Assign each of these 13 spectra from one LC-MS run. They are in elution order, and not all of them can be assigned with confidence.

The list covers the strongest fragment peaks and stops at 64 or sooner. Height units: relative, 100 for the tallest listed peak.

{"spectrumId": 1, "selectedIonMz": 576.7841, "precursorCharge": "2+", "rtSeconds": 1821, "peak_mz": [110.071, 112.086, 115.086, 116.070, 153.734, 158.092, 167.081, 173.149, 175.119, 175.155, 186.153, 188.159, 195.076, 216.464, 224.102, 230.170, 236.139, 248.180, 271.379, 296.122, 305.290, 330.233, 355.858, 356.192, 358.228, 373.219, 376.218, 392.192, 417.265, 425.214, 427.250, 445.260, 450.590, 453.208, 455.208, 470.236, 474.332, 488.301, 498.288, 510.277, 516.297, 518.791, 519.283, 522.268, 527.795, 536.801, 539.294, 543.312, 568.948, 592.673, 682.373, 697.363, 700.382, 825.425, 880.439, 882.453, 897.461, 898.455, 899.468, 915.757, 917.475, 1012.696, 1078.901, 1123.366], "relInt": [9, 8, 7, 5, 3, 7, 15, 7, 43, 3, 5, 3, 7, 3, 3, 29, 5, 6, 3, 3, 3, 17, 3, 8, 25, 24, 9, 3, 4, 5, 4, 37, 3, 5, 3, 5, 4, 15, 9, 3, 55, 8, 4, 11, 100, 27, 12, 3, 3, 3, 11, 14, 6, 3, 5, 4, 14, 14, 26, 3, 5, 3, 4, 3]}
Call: [+229.1629]-QSAPS[+79.9663]PTR
Estimated probability: 98%
Alternative assignments: none
Modifications: a TMT 6/10/11-plex tag on the N-terminus and phosphorylation on S5
Calculated monoisotopic mass: 1151.5539 Da
Error: -0.2 ppm
From protein: Rap guanine nucleotide exchange factor 1 (RAPGEF1, Q13905)
Position in protein: 292-299
Interpreted peaks:
112.086: immonium R-NH3
158.092: y(1)-NH3
175.119: y(1)
230.170: intact tag
330.233: a(1)
356.192: y(3)-NH3
358.228: b(1)
373.219: y(3)
417.265: a(2)
427.250: b(2)-H2O
445.260: b(2)
488.301: a(3)
498.288: b(3)-H2O
516.297: b(3)
527.795: precursor-H3PO4++
539.294: y(5)-H3PO4
682.373: b(5)-H3PO4
697.363: y(7)-H3PO4

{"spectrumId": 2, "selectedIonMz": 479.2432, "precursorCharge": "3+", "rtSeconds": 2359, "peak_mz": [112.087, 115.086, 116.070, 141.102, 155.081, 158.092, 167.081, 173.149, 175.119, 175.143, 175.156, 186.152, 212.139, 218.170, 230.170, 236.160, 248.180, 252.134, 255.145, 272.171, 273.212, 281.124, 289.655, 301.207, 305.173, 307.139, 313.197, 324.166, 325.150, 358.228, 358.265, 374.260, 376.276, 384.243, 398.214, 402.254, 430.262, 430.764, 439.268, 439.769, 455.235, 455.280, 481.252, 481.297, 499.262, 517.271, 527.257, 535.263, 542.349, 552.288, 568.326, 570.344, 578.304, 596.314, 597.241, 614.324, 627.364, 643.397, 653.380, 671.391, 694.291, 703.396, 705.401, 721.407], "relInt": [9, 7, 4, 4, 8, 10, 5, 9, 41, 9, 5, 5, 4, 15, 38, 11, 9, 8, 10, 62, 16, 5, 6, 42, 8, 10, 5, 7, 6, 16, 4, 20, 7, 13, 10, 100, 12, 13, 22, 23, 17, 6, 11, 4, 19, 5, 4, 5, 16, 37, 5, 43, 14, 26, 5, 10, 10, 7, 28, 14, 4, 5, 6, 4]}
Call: [+229.1629]-ATPATAPGTS[+79.9663]PR
Estimated probability: 90%
Alternative assignments: [+229.1629]-ATPATAPGT[+79.9663]SPR [5%]
The fragments leave the site open.
Modifications: a TMT 6/10/11-plex tag on the N-terminus and phosphorylation on S10
Calculated monoisotopic mass: 1434.7071 Da
Error: +0.5 ppm
From protein: Arf-GAP with GTPase, ANK repeat and PH domain-containing protein 3 (AGAP3, Q96P47)
Position in protein: 434-445
Interpreted peaks (top candidate):
112.087: immonium R-NH3
155.081: internal PG
158.092: y(1)-NH3
175.119: y(1)
230.170: intact tag
255.145: y(2)-NH3
272.171: y(2)
273.212: a(1)
301.207: b(1)
374.260: a(2)
384.243: b(2)-H2O
402.254: b(2)
481.297: b(3)-H2O
499.262: y(5)-H3PO4
542.349: a(4)
570.344: b(4)
596.314: y(6)-H3PO4
597.241: y(5)
643.397: a(5)
653.380: b(5)-H2O
671.391: b(5)
694.291: y(6)

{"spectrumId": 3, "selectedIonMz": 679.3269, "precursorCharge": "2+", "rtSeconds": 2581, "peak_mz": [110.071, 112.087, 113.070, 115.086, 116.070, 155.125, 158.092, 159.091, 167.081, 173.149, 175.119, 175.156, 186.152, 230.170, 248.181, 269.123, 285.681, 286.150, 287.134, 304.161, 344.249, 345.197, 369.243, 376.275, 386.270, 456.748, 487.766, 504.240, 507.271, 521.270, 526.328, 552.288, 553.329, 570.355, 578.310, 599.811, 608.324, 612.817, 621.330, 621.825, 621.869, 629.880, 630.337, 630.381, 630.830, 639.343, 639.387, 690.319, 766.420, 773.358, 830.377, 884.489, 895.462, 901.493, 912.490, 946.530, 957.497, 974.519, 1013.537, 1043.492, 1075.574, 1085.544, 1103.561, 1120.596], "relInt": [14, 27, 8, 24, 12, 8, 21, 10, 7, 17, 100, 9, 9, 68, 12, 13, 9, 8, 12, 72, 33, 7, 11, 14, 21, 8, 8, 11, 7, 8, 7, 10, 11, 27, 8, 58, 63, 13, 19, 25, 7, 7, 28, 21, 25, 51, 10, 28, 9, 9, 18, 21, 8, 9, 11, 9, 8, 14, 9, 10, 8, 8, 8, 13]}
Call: [+229.1629]-RTT[+79.9663]WAEER
Estimated probability: 95%
Alternative assignments: none
Modifications: a TMT 6/10/11-plex tag on the N-terminus and phosphorylation on T3
Calculated monoisotopic mass: 1356.6390 Da
Error: +0.2 ppm
From protein: Protein LSM14 homolog B (LSM14B, Q9BX40)
Position in protein: 332-339
Interpreted peaks:
112.087: immonium R-NH3
158.092: y(1)-NH3
159.091: immonium W
175.119: y(1)
230.170: intact tag
286.150: y(2)-H2O
287.134: y(2)-NH3
304.161: y(2)
386.270: b(1)
504.240: y(4)
570.355: b(3)-H3PO4
630.337: precursor-H3PO4++
690.319: y(5)
773.358: y(6)-H3PO4

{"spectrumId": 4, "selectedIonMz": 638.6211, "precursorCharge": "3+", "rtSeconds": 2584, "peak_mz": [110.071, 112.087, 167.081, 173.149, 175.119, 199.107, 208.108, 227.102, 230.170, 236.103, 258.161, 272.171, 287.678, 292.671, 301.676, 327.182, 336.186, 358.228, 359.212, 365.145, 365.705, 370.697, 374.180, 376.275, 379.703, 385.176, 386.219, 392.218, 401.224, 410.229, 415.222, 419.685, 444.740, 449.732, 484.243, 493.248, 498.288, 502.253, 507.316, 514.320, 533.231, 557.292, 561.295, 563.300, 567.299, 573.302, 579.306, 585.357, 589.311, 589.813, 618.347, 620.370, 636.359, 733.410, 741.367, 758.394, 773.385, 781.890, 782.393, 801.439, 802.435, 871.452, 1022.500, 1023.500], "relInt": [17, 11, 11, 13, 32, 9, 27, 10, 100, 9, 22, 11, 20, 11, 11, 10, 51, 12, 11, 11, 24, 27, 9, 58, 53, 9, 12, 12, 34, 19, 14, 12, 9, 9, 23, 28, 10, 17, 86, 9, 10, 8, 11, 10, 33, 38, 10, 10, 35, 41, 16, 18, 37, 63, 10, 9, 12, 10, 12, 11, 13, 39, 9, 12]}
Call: [+229.1629]-ERSS[+79.9663]SASS[+79.9663]PEMK[+229.1629]
Estimated probability: 60%
Alternative assignments: [+229.1629]-ERS[+79.9663]SSASS[+79.9663]PEMK[+229.1629] [25%]; [+229.1629]-ERSS[+79.9663]SAS[+79.9663]SPEMK[+229.1629] [10%]
The fragments leave the site open.
From protein: Serine/arginine repetitive matrix protein 2 (SRRM2, Q9UQ35)
Position in protein: 1417-1428
Interpreted peaks (top candidate):
112.087: immonium R-NH3
230.170: intact tag
258.161: b(2)++
292.671: b(3)-H2O++
301.676: b(3)++
336.186: b(4)-H3PO4++
359.212: b(1)
376.275: y(1)
379.703: b(5)-H3PO4++
385.176: b(4)++
415.222: b(6)-H3PO4++
419.685: b(5)-H2O++
498.288: b(2)-NH3
507.316: y(2)
618.347: y(3)-H2O
636.359: y(3)
733.410: y(4)
758.394: b(5)-H3PO4
802.435: y(5)-H3PO4

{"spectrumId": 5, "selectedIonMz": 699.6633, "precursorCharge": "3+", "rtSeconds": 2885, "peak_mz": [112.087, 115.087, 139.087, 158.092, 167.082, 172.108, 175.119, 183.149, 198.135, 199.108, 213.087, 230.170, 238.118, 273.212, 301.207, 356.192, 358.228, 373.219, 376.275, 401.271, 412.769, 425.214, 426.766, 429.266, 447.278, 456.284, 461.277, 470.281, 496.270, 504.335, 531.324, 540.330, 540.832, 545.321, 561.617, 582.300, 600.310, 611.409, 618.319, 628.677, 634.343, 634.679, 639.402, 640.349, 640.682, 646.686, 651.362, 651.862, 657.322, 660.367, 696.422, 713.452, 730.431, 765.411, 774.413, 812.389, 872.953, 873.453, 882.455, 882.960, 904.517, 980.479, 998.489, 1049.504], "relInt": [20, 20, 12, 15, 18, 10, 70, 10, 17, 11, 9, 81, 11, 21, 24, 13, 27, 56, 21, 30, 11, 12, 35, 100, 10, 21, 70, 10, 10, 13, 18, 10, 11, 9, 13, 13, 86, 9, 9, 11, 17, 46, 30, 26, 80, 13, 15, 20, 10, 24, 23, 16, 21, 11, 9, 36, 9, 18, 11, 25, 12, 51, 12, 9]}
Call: [+229.1629]-AGAPLGRS[+79.9663]PAPDSAS[+79.9663]PTR
Estimated probability: 85%
Alternative assignments: [+229.1629]-AGAPLGRS[+79.9663]PAPDS[+79.9663]ASPTR [10%]
The fragments leave the site open.
Modifications: a TMT 6/10/11-plex tag on the N-terminus, phosphorylation on S8 and phosphorylation on S15
Calculated monoisotopic mass: 2095.9656 Da
Error: +1.2 ppm
From protein: T-box transcription factor TBX2 (TBX2, Q13207)
Position in protein: 372-389
Interpreted peaks (top candidate):
112.087: immonium R-NH3
158.092: y(1)-NH3
175.119: y(1)
199.108: internal PT
213.087: internal PD
230.170: intact tag
273.212: a(1)
301.207: b(1)
356.192: y(3)-NH3
358.228: b(2)
373.219: y(3)
401.271: a(3)
426.766: b(7)++
429.266: b(3)
461.277: b(8)-H3PO4++
545.321: b(10)-H3PO4++
600.310: y(6)-H3PO4
611.409: a(5)
639.402: b(5)
651.362: b(12)-H3PO4++
651.862: b(12)-H3PO4++ 13C
696.422: b(6)
812.389: y(8)-H3PO4
980.479: y(10)-H3PO4

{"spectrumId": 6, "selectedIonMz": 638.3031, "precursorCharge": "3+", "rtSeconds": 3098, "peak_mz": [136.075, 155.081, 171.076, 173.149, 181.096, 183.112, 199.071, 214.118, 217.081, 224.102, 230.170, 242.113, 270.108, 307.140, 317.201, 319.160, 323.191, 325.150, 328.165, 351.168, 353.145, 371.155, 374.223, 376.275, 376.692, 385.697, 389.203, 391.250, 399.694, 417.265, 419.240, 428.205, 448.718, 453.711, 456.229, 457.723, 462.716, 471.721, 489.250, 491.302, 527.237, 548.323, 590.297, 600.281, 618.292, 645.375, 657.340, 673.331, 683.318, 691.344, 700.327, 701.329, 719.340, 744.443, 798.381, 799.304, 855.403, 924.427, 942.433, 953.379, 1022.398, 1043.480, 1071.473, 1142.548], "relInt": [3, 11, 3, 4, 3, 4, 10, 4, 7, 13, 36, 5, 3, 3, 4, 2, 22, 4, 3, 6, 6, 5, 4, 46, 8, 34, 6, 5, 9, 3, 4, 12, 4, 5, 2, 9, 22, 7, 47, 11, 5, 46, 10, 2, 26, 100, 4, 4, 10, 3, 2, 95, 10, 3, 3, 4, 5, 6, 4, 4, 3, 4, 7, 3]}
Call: [+229.1629]-SGDET[+79.9663]PGSEVPGDK[+229.1629]
Estimated probability: 99%
Alternative assignments: none
Modifications: a TMT 6/10/11-plex tag on the N-terminus, phosphorylation on T5 and a TMT 6/10/11-plex tag on K14
Calculated monoisotopic mass: 1911.8869 Da
Error: +0.3 ppm
From protein: Heterogeneous nuclear ribonucleoprotein U-like protein 2 (HNRNPUL2, Q1KMD3)
Position in protein: 161-174
Interpreted peaks:
155.081: internal PG
199.071: internal SE-H2O
217.081: internal SE
224.102: internal PGS-H2O
230.170: intact tag
242.113: internal PGS
270.108: internal PGD
317.201: b(1)
323.191: y(4)++
371.155: internal PGSE
374.223: b(2)
376.275: y(1)
489.250: b(3)
491.302: y(2)
548.323: y(3)
590.297: a(4)
600.281: b(4)-H2O
618.292: b(4)
645.375: y(4)
701.329: b(5)-H3PO4
744.443: y(5)
798.381: b(6)-H3PO4
799.304: b(5)
855.403: b(7)-H3PO4
942.433: b(8)-H3PO4
953.379: b(7)
1022.398: b(8)-H2O
1071.473: b(9)-H3PO4

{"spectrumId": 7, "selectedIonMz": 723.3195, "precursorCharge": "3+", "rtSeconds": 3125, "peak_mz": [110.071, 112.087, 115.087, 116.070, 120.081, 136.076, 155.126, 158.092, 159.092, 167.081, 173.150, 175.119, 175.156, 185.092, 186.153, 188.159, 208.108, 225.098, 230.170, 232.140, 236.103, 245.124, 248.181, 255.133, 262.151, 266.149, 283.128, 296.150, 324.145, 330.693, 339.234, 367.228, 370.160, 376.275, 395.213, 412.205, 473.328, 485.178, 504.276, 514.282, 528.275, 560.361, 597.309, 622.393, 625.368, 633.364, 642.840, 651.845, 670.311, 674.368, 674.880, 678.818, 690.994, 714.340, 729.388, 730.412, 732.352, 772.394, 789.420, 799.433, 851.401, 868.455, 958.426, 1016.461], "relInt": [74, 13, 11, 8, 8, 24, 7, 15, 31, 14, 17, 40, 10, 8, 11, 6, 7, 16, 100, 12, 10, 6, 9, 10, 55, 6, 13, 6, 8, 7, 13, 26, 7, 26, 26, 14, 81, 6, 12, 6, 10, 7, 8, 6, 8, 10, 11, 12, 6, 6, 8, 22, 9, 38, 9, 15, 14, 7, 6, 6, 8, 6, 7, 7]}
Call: [+229.1629]-HYS[+79.9663]DHWEDERLESR
Estimated probability: 99%
Alternative assignments: none
Modifications: a TMT 6/10/11-plex tag on the N-terminus and phosphorylation on S3
Calculated monoisotopic mass: 2166.9323 Da
Error: +2.0 ppm
From protein: Histone-lysine N-methyltransferase SETD2 (SETD2, Q9BYW2)
Position in protein: 1096-1109
Interpreted peaks:
110.071: immonium H
112.087: immonium R-NH3
136.076: immonium Y
158.092: y(1)-NH3
159.092: immonium W
175.119: y(1)
230.170: intact tag
245.124: y(2)-NH3
262.151: y(2)
296.150: internal HW-CO
324.145: internal HW
330.693: y(5)++
339.234: a(1)
367.228: b(1)
395.213: y(6)++
504.276: y(4)
528.275: internal ERLE
670.311: y(10)-NH3++
678.818: y(10)++
714.340: b(4)-H3PO4
772.394: y(6)-NH3
789.420: y(6)
851.401: b(5)-H3PO4
1016.461: y(8)-NH3

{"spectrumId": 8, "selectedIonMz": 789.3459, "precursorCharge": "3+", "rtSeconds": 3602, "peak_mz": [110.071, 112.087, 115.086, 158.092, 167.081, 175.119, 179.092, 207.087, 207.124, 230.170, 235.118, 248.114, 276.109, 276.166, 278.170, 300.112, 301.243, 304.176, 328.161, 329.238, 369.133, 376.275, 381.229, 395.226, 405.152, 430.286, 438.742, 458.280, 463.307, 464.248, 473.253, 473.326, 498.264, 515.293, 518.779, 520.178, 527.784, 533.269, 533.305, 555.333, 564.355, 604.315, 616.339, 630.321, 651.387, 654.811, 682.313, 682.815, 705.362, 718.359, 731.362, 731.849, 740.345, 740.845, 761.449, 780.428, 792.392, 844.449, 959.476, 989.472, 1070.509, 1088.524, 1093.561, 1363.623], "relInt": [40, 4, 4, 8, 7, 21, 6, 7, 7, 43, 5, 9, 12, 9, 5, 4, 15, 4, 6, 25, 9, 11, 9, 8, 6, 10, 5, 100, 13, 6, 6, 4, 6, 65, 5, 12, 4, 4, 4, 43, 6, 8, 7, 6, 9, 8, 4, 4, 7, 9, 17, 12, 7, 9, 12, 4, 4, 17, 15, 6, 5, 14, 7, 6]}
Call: [+229.1629]-VEPPHSS[+79.9663]HEDLTDGLS[+79.9663]TR
Estimated probability: 65%
Alternative assignments: [+229.1629]-VEPPHS[+79.9663]SHEDLTDGLS[+79.9663]TR [25%]
The fragments leave the site open.
From protein: Transmembrane protein 94 (TMEM94, Q12767)
Position in protein: 439-456
Interpreted peaks (top candidate):
110.071: immonium H
112.087: immonium R-NH3
158.092: y(1)-NH3
175.119: y(1)
207.124: internal PH-CO
230.170: intact tag
235.118: internal PH
276.166: y(2)
301.243: a(1)
329.238: b(1)
395.226: b(5)++
430.286: a(2)
438.742: b(6)++
458.280: b(2)
473.253: b(7)-H3PO4++
515.293: y(5)-H3PO4
555.333: b(3)
630.321: y(6)-H3PO4
731.362: y(7)-H3PO4
844.449: y(8)-H3PO4
959.476: y(9)-H3PO4
1088.524: y(10)-H3PO4

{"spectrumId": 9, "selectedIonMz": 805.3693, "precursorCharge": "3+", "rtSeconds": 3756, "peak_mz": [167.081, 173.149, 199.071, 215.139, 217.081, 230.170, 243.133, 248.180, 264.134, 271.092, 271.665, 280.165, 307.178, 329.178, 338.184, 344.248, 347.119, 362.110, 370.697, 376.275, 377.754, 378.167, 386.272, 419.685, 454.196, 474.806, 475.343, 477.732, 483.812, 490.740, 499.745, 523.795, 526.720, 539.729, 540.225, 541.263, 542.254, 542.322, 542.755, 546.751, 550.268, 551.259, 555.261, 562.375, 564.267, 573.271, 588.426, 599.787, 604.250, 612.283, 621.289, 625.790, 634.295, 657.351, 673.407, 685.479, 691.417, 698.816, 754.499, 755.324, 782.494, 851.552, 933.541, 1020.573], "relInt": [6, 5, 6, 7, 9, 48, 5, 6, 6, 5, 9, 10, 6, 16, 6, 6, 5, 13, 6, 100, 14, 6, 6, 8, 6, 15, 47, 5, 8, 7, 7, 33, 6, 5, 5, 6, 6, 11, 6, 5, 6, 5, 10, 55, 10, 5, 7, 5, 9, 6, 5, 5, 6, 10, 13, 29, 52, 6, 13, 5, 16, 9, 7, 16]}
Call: [+229.1629]-RS[+79.9663]SDT[+79.9663]SGNEASEIESVK[+229.1629]
Estimated probability: 45%
Alternative assignments: [+229.1629]-RSS[+79.9663]DT[+79.9663]SGNEASEIESVK[+229.1629] [40%]; [+229.1629]-RS[+79.9663]SDTS[+79.9663]GNEASEIESVK[+229.1629] [5%]
The fragments leave the site open.
From protein: Centromere protein U (CENPU, Q71F23)
Position in protein: 106-122
Interpreted peaks (top candidate):
199.071: internal SE-H2O
215.139: internal EI-CO
217.081: internal SE
230.170: intact tag
243.133: internal EI
271.665: b(3)-H3PO4++
329.178: b(4)-H3PO4++
376.275: y(1)
378.167: b(4)++
386.272: b(1)
419.685: b(5)-H3PO4++
475.343: y(2)
542.322: b(3)-H3PO4
562.375: y(3)
657.351: b(4)-H3PO4
673.407: y(4)-H2O
691.417: y(4)
755.324: b(4)
933.541: y(6)
1020.573: y(7)

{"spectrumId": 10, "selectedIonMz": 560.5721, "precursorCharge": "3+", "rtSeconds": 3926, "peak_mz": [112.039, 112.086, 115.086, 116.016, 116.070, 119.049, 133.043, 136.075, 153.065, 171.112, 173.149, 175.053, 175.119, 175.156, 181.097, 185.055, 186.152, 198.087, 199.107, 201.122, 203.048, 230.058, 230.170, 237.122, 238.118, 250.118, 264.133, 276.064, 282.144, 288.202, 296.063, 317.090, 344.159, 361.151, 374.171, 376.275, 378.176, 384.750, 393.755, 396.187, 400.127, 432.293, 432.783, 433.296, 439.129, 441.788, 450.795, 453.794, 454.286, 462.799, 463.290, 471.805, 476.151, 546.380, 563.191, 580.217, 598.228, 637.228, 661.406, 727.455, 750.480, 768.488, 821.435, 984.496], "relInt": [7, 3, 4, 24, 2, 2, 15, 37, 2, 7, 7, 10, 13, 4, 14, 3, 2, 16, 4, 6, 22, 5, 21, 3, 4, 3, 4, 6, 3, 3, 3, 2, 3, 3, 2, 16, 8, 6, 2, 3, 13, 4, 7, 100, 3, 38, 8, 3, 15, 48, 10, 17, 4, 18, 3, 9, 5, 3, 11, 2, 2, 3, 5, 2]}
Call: [+42.0106]-C[+57.0215]NT[+79.9663]PTYC[+57.0215]DLGK[+229.1629]
Estimated probability: 95%
Alternative assignments: none
Modifications: acetylation on the N-terminus, carbamidomethylation on C1, phosphorylation on T3, carbamidomethylation on C7 and a TMT 6/10/11-plex tag on K11
Calculated monoisotopic mass: 1678.6935 Da
Error: +0.6 ppm
From protein: Non-selective voltage-gated ion channel VDAC3 (VDAC3, Q9Y277)
Position in protein: 2-12
Interpreted peaks:
133.043: immonium C(cam)
136.075: immonium Y
175.053: a(1)
203.048: b(1)
230.170: intact tag
317.090: b(2)
376.275: y(1)
400.127: b(3)-H3PO4
433.296: y(2)
439.129: internal YC[+57.0215]D
546.380: y(3)
598.228: b(5)-H3PO4
637.228: internal PTYC[+57.0215]D
661.406: y(4)
821.435: y(5)
984.496: y(6)

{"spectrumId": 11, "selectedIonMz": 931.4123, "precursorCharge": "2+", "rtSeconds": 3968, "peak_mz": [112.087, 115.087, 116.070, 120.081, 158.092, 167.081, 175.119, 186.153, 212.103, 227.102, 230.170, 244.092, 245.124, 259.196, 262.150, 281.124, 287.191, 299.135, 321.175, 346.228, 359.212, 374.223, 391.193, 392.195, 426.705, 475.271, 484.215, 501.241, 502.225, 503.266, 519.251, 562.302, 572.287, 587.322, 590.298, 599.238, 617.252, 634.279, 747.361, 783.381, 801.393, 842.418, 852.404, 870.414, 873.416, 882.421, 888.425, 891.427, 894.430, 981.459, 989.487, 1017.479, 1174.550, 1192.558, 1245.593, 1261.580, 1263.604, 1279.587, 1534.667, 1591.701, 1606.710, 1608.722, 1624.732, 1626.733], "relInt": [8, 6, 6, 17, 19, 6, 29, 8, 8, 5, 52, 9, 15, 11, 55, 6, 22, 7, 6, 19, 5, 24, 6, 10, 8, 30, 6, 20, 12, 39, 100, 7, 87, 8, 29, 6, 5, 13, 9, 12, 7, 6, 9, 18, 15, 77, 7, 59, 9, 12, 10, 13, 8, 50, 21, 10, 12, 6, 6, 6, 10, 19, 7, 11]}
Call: [+229.1629]-GSES[+79.9663]PNSFLDQESR
Estimated probability: 95%
Alternative assignments: none
Modifications: a TMT 6/10/11-plex tag on the N-terminus and phosphorylation on S4
Calculated monoisotopic mass: 1860.8094 Da
Error: +0.4 ppm
Interpreted peaks:
112.087: immonium R-NH3
120.081: immonium F
158.092: y(1)-NH3
175.119: y(1)
212.103: internal PN
230.170: intact tag
244.092: internal DQ
245.124: y(2)-NH3
259.196: a(1)
262.150: y(2)
281.124: internal PNS-H2O
287.191: b(1)
299.135: internal PNS
346.228: a(2)
374.223: b(2)
391.193: y(3)
475.271: a(3)
501.241: y(4)-H2O
502.225: y(4)-NH3
503.266: b(3)
519.251: y(4)
572.287: b(4)-H3PO4
617.252: y(5)-NH3
634.279: y(5)
747.361: y(6)
783.381: b(6)-H3PO4
870.414: b(7)-H3PO4
882.421: precursor-H3PO4++
894.430: y(7)
981.459: y(8)
1017.479: b(8)-H3PO4
1174.550: y(10)-H2O
1192.558: y(10)
1245.593: b(10)-H3PO4
1261.580: y(11)-H3PO4

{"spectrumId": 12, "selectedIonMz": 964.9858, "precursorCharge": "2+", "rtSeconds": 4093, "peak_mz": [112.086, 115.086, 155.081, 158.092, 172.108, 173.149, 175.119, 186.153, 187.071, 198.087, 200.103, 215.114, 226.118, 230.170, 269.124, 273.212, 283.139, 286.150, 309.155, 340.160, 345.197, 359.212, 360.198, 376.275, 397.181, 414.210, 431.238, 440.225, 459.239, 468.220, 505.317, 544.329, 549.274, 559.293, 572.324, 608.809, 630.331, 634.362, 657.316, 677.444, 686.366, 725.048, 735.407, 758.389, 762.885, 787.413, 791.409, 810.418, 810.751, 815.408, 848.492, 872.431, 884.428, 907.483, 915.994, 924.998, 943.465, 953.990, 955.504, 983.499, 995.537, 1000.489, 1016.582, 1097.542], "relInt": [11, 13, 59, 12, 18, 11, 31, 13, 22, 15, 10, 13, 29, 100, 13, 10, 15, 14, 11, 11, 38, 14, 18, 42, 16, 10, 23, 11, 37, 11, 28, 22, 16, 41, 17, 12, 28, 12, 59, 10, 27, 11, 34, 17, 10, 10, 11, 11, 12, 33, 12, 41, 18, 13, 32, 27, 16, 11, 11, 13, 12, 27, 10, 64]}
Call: [+229.1629]-DNLNES[+79.9663]VITEEK[+229.1629]
Estimated probability: 99%
Alternative assignments: none
Modifications: a TMT 6/10/11-plex tag on the N-terminus, phosphorylation on S6 and a TMT 6/10/11-plex tag on K12
Calculated monoisotopic mass: 1927.9545 Da
Error: +1.3 ppm
From protein: Protein kintoun (DNAAF2, Q9NVR5)
Position in protein: 768-779
Interpreted peaks:
230.170: intact tag
345.197: b(1)
376.275: y(1)
459.239: b(2)
505.317: y(2)
544.329: a(3)
549.274: y(7)-NH3++
572.324: b(3)
630.331: y(9)-H3PO4++
634.362: y(3)
686.366: b(4)
735.407: y(4)
787.413: a(5)
815.408: b(5)
848.492: y(5)
884.428: b(6)-H3PO4
915.994: precursor-H3PO4++
983.499: b(7)-H3PO4
1016.582: y(7)-H3PO4

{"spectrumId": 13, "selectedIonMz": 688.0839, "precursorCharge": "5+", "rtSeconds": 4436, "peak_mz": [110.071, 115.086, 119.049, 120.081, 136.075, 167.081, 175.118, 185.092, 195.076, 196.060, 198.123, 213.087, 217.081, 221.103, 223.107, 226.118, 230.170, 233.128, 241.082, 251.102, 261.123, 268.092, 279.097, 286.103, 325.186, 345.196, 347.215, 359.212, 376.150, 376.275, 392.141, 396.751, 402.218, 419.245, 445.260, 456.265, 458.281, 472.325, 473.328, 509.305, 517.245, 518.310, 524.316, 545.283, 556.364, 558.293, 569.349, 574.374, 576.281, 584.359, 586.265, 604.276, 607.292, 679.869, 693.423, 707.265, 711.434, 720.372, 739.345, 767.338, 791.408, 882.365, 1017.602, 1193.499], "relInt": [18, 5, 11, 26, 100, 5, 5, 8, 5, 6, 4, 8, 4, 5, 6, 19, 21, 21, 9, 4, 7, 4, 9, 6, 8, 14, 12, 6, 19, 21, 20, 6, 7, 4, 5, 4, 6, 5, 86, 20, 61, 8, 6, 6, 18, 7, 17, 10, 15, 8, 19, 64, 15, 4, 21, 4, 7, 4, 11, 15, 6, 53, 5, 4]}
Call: [+229.1629]-DGDSYDPY[+79.9663]DFSDTEEEM[+15.9949]PQVHT[+79.9663]PK[+229.1629]
Estimated probability: 35%
Alternative assignments: [+229.1629]-DGDSYDPYDFS[+79.9663]DTEEEM[+15.9949]PQVHT[+79.9663]PK[+229.1629] [35%]; [+229.1629]-DGDSYDPYDFSDT[+79.9663]EEEM[+15.9949]PQVHT[+79.9663]PK[+229.1629] [30%]
The fragments leave the site open.
From protein: DNA replication licensing factor MCM3 (MCM3, P25205)
Position in protein: 701-724
Interpreted peaks (top candidate):
110.071: immonium H
120.081: immonium F
136.075: immonium Y
185.092: internal DP-CO
198.123: internal PQ-CO
213.087: internal DP
217.081: internal DT
223.107: internal SY-CO
226.118: internal PQ
230.170: intact tag
251.102: internal SY
279.097: internal YD
325.186: internal PQV
345.196: b(1)
347.215: y(4)-H3PO4++
376.150: internal YDP
376.275: y(1)
396.751: y(5)-H3PO4++
402.218: b(2)
473.328: y(2)
509.305: y(7)-H3PO4++
517.245: b(3)
556.364: y(3)-H3PO4
558.293: y(7)++
576.281: a(4)
586.265: b(4)-H2O
604.276: b(4)
693.423: y(4)-H3PO4
739.345: a(5)
767.338: b(5)
882.365: b(6)
1017.602: y(7)-H3PO4

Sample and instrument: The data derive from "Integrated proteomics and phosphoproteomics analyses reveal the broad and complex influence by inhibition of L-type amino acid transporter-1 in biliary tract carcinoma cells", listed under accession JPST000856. Taxonomy: Homo sapiens. Experimental condition: strain: KKU-055; material: biliary tract cancer cells; extract: IMAC phosphopeptide enrichment. The proteins had been digested by trypsin. Instrument used: Q Exactive.